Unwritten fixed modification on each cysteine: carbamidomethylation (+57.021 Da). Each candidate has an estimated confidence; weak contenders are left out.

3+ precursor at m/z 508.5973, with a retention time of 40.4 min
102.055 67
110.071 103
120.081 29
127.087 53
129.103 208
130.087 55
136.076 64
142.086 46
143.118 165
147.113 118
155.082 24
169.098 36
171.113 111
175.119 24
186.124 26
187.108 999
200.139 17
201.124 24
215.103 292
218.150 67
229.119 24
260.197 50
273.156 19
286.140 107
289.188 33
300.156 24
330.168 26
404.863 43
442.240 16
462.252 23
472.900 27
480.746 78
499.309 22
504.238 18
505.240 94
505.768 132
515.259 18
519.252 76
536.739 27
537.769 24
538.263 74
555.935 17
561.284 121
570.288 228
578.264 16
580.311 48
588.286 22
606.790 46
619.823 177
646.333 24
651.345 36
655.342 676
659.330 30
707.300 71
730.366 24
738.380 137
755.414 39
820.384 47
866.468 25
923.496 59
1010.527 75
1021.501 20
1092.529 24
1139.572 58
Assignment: DVAVESGKSAAGYAAK, 99%
Modified residues: none
Formula: C65H106N18O24
Calculated mass: 1522.7627 Da
Precursor error: +4.8 ppm
Share of listed intensity explained: 77%
Order not fixed by the main ion series: D1-V2, A11-Y13
Fragment matches:
147.113 y1
218.150 y2
289.188 y3
580.311 y6
651.345 y7
738.380 y8
866.468 y9
923.496 y10
462.252 y10(2+)
1010.527 y11
505.768 y11(2+)
1139.572 y12
570.288 y12(2+)
619.823 y13(2+)
655.342 y14(2+)
215.103 b2
286.140 b3
129.103 y1-H2O
130.087 y1-NH3
200.139 y2-H2O
201.124 y2-NH3
561.284 y12-H2O(2+)
646.333 y14-H2O(2+)
187.108 a2
143.118 int. VA-CO
171.113 int. VA
186.124 int. GK
229.119 int. VE
273.156 int. SGK
300.156 int. AVE
102.055 E immonium
136.076 Y immonium

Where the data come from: Protease for the digest: trypsin. The fragmentation method was HCD, and the measurements were made on Orbitrap Exploris 480.